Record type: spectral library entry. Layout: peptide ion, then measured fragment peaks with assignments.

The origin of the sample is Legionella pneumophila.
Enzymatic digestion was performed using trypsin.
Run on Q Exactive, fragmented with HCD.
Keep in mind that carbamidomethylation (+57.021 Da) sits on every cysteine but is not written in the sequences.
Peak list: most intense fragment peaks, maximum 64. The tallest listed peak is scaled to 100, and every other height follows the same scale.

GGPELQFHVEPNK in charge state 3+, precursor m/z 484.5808
101.07 [14] immonium Q
104.05 [10]
110.07 [53] immonium H
115.05 [40] b2
115.09 [8]
120.08 [39] immonium F
127.09 [32] internal GP-28
129.10 [100] y1-18
130.09 [30] y1-17
136.08 [30]
147.11 [47] y1
155.08 [15] internal GP
173.13 [31]
177.10 [42]
197.13 [8]
199.11 [55] internal PE-28
205.10 [13]
212.10 [33] b3
213.09 [8]
215.14 [12]
225.12 [11]
226.12 [9]
227.10 [67] internal PE
242.15 [20] internal LQ
261.16 [11] y2
285.13 [9] internal FH
302.37 [41]
323.13 [8] b4-18
323.17 [12]
340.19 [13] internal PEL
340.20 [8] y3-18
341.18 [15] y3-17
353.18 [10]
358.21 [74] y3
362.69 [23]
373.21 [31]
376.69 [17]
386.21 [10]
435.73 [9] y7^2
440.56 [14]
446.57 [81] y11^3
468.25 [10] internal PELQ
469.24 [26] y4-18
487.25 [17] y4
490.75 [26] y8-18^2
499.76 [8] y8^2
513.25 [10] internal FHVE
526.28 [8] internal LQFH
536.27 [11]
556.30 [51] y9^2
586.32 [38] y5
611.81 [30] y10-18^2
620.82 [32] y10^2
650.31 [14]
723.38 [27] y6
752.37 [12] internal PELQFH
754.39 [24]
763.40 [21]
851.44 [9]
865.42 [12]
870.45 [25] y7
883.43 [17]
952.43 [12]
980.48 [21]
Estimated probability: 99%

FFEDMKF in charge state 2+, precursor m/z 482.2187
102.06 [1] immonium E
103.05 [2]
104.05 [2] immonium M
110.07 [1]
120.08 [100] immonium F
123.08 [1]
129.10 [36]
136.08 [3]
147.11 [1]
165.05 [2]
166.09 [5] y1
169.09 [1]
182.08 [3]
207.16 [1]
215.12 [1]
245.08 [5] internal ED
249.12 [2] internal FE-28
260.14 [10] internal MK
267.15 [31] a2
277.12 [2] internal FE
277.15 [1] y2-17
293.11 [2]
294.18 [11] y2
295.14 [6] b2
300.16 [1]
302.36 [2]
375.17 [1] internal DMK
376.12 [2] internal EDM
392.14 [9] internal FED
425.22 [6] y3
447.19 [1]
539.21 [1] b4
540.25 [4] y4
651.28 [4] y5-18
669.29 [9] y5
816.36 [7] y6
Estimated probability: 99%

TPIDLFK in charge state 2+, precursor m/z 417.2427
101.06 [4]
109.07 [3]
112.09 [5]
115.08 [6]
120.08 [38] immonium F
123.08 [9]
127.09 [4]
129.10 [29] y1-18
130.09 [16] y1-17
136.08 [4]
139.08 [4]
146.06 [6]
147.11 [27] y1
153.10 [7]
155.08 [5]
166.09 [3]
169.09 [8]
171.11 [31] a2
175.12 [10]
181.10 [4] b2-18
183.10 [17]
183.15 [32] internal PI-28
199.11 [13] b2
199.18 [12]
201.12 [3] internal ID-28
211.14 [11] internal PI
212.64 [9]
212.65 [5]
229.12 [9] internal ID
233.16 [6]
245.09 [4]
266.59 [4]
272.17 [6]
276.17 [4] y2-18
294.18 [24] y2
295.10 [9]
302.36 [8]
314.04 [4]
326.17 [25] internal PID
329.19 [10]
342.20 [10] internal IDL
348.62 [5]
349.12 [6]
366.72 [100] y6^2
371.62 [4]
376.19 [4] internal DLF
377.63 [10]
386.63 [9]
407.26 [19] y3
407.64 [9]
408.14 [20]
411.26 [7]
427.22 [6] b4
439.25 [15] internal PIDL
472.24 [4]
477.11 [13]
522.29 [51] y4
558.33 [5]
586.32 [6] internal PIDLF
605.35 [8]
607.32 [6]
635.38 [59] y5
720.36 [5]
732.43 [30] y6
Estimated probability: 99%

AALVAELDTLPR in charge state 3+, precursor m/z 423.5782
101.06 [14]
102.06 [13] immonium E
109.07 [12]
111.08 [6]
113.06 [8]
115.08 [21]
115.09 [41] a2
120.08 [13]
123.08 [18]
125.06 [7]
131.07 [14]
139.08 [8]
143.08 [30] b2
143.12 [12] internal VA-28
157.13 [8] internal AL-28
166.09 [6]
169.09 [20]
171.11 [19] internal VA
173.09 [13] internal AE-28
175.12 [28] y1
185.13 [11] internal AL
185.16 [37] internal LV-28
187.14 [13] internal TL-28
189.09 [7] internal DT-28
197.13 [8] internal TL-18
201.09 [27] internal AE
201.12 [7] internal LD-28
211.14 [13] internal LP
213.16 [15] internal LV
214.76 [6]
215.14 [9] internal TL
217.08 [6] internal DT
229.12 [9] internal LD
255.14 [29] y2-17
256.17 [45] b3
272.12 [9]
272.17 [90] y2
283.14 [6]
284.20 [11] internal ALV
300.15 [11] internal VAE
314.17 [6] internal AEL
327.20 [8]
327.24 [9] a4
343.16 [6]
355.23 [21] b4
385.26 [36] y3
398.28 [7] a5
413.24 [7] internal LVAE
426.27 [11] b5
439.25 [6]
442.23 [9]
456.25 [10]
484.28 [7]
486.30 [100] y4
510.29 [6]
555.31 [12] b6
583.32 [28] y5-18
601.33 [88] y5
696.40 [18] y6-18
714.41 [16] y6
825.45 [14] y7-18
843.46 [9] y7
896.48 [15] y8-18
914.49 [19] y8
Estimated probability: 99%

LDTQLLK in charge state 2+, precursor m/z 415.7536
101.07 [10] immonium Q
120.08 [7]
129.07 [3]
129.10 [17] y1-18
130.09 [16] y1-17
136.08 [19]
147.11 [30] y1
151.11 [2]
157.13 [11]
166.09 [8]
172.07 [4]
175.12 [3]
178.09 [3]
183.11 [31]
185.17 [6]
199.07 [3] internal DT-18
199.18 [4] internal LL-28
201.12 [42] a2
212.10 [2] internal TQ-18
213.16 [4]
214.36 [6]
217.08 [4] internal DT
218.15 [4]
223.11 [19]
227.18 [3] internal LL
229.12 [30] b2
230.11 [25] internal TQ
242.15 [2] internal QL
242.19 [3] y2-18
251.10 [11]
253.12 [12]
260.20 [25] y2
270.15 [2]
302.37 [4]
319.20 [2]
325.19 [2] internal TQL-18
327.13 [12] internal DTQ-18
329.18 [4]
330.17 [2] b3
343.20 [30] internal TQL
345.14 [26] internal DTQ
355.23 [3] internal QLL
373.28 [24] y3
398.24 [5]
406.75 [2] prec-18^2
430.23 [3] a4
440.21 [9] b4-18
456.28 [4] internal TQLL
458.23 [30] b4
483.33 [4] y4-18
484.31 [6] y4-17
501.34 [8] y4
543.32 [3] a5
553.30 [6] b5-18
554.28 [2] b5-17
571.31 [7] b5
572.38 [4]
584.38 [2] y5-18
602.39 [83] y5
616.38 [2]
617.38 [6]
682.38 [2]
699.41 [30] y6-18
717.42 [100] y6
Estimated probability: 99%

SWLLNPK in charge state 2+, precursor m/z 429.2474
102.06 [5]
110.07 [11]
115.05 [25]
120.08 [12]
129.10 [11] y1-18
130.07 [6]
130.09 [4] y1-17
132.08 [32]
132.10 [19]
133.09 [9]
136.08 [4]
147.11 [11] y1
157.13 [4]
159.09 [8] immonium W
166.09 [4]
170.06 [5]
173.13 [14]
183.09 [4]
185.16 [5]
187.09 [43]
187.14 [7]
199.18 [36] internal LL-28
201.12 [10]
203.14 [15]
212.72 [5]
215.14 [5]
226.15 [12] y2-18
227.18 [18] internal LL
228.13 [3] internal LN
229.10 [4]
243.13 [4]
244.17 [64] y2
246.12 [87] a2
260.20 [8]
274.12 [52] b2
302.37 [3]
303.15 [4]
313.19 [3]
341.18 [11] y3-17
341.22 [7] internal LLN
358.21 [23] y3
359.03 [12]
371.23 [3]
372.18 [7]
377.22 [8] y6-17^2
416.29 [3]
442.27 [5]
471.29 [26] y4
513.30 [4]
518.28 [4]
543.29 [4]
544.26 [4]
557.33 [8]
573.40 [5]
584.38 [100] y5
614.33 [7] b5
630.39 [4]
631.37 [21]
644.42 [3]
656.40 [7]
658.41 [8]
715.37 [7]
743.37 [15]
744.45 [4]
Estimated probability: 99%